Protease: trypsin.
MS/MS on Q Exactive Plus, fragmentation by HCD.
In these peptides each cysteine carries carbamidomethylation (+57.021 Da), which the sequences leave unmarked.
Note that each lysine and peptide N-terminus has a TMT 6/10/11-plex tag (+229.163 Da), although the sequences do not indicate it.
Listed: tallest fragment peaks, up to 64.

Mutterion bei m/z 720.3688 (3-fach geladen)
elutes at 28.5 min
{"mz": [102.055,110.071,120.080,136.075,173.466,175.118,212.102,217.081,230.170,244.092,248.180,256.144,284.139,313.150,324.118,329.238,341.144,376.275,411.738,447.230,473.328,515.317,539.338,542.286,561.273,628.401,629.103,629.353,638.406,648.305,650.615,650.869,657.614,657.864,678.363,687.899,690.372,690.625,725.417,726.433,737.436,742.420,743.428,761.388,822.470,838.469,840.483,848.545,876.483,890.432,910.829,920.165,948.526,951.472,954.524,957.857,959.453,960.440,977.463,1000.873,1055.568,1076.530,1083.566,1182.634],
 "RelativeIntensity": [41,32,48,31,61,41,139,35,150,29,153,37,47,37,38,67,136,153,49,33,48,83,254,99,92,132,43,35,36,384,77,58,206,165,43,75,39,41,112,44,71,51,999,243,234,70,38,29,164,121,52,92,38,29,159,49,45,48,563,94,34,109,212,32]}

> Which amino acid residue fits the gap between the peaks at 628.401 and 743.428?
The spacing of 115.027 matches aspartate (D), whose residue mass is 115.027.

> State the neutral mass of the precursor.
Subtract 1.00728 from the m/z and multiply the result by 3: 2158.085 Da.

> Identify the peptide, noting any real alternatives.
* VWLDPNEVSEISNANSR (confidence 99%)

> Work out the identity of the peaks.
102.055: immonium E
175.118: y1
212.102: int(PN)
217.081: int(SE)
230.170: intact tag
244.092: int(NE)
329.238: b1
341.144: int(PNE)
447.230: y4
515.317: b2
561.273: y5
628.401: b3
648.305: y6
725.417: b4-H2O
743.428: b4
761.388: y7
822.470: b5-H2O
840.483: b5
890.432: y8
954.524: b6
959.453: y9-H2O
960.440: y9-NH3
977.463: y9
1055.568: a7
1076.530: y10
1083.566: b7
1182.634: b8

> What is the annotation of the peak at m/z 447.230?
Ion: y4. m/z: 447.230. Corresponds to the last 4 residues (ANSR), charge 1+.